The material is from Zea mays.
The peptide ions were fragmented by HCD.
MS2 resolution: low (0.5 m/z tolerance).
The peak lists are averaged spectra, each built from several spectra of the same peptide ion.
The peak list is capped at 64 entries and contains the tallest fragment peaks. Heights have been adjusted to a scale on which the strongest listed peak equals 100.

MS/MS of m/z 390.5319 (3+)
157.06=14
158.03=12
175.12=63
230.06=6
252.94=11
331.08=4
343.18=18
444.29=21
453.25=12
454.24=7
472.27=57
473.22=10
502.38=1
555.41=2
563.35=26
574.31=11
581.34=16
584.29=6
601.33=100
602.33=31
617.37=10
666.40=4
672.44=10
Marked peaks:
y1-18 or y2^2	157.06
y1	175.12
b2	343.18
a3	444.29
y4-17	453.25
b3	472.27
b3 M+1	473.22
b4-17	584.29
b4	601.33
b4 M+1	602.33
Rank 1: RWEEVTGHR
Confidence in the match: 0.99
Could also be: none found
Mods: none
Elemental formula: C50H76N18O15
Calculated mass: 1168.5738 Da
Explained intensity: 73%